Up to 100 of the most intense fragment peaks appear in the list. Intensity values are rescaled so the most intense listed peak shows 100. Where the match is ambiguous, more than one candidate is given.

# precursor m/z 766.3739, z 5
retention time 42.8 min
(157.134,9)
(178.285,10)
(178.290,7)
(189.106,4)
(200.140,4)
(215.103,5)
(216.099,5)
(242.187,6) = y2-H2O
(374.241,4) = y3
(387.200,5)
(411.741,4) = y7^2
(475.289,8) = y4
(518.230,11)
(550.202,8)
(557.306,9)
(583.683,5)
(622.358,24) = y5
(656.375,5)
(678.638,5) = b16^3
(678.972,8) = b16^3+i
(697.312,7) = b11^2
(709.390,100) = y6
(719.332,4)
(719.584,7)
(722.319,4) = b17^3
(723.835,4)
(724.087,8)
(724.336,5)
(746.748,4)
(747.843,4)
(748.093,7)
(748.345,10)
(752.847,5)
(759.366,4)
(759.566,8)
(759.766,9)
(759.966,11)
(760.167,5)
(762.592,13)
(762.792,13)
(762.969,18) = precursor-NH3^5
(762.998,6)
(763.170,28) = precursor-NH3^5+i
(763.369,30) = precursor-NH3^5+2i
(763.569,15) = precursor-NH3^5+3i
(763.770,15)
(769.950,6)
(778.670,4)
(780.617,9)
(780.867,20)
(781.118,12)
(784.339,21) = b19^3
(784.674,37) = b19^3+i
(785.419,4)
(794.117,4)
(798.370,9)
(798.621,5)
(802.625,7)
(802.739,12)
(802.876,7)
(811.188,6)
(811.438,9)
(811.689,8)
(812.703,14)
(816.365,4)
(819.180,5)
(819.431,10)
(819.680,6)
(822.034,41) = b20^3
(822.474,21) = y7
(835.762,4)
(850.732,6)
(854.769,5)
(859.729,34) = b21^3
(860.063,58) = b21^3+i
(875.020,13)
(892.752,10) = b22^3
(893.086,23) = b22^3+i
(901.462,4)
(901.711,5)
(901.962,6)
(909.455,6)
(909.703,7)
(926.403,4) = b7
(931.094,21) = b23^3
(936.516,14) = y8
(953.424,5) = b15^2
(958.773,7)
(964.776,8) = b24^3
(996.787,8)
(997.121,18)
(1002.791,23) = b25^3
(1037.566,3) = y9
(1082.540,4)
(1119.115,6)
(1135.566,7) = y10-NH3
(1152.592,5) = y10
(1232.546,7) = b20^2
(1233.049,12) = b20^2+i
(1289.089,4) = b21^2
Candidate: VYRNDYDQTHTPMFHQMEGLIVDTNISFTNLK [high, 99%]
Formula: C169H255N45O53S2 | Calculated mass: 3826.8083 Da | Precursor error: +6.5 ppm | Matched intensity: 56% | Backbone bonds with an ion: 16 of 31 | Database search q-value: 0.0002 | Source protein: Phenylalanine--tRNA ligase alpha subunit (pheS, P67037) | Residues: 193-224 | Organism: Escherichia coli

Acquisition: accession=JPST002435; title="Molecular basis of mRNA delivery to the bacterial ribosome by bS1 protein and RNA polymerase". Origin (species): Escherichia coli. Sample conditions: fraction: peptide SEC fraction 6. Digestion of the proteins employed trypsin. Spectra were recorded on Orbitrap Fusion Lumos using HCD fragmentation.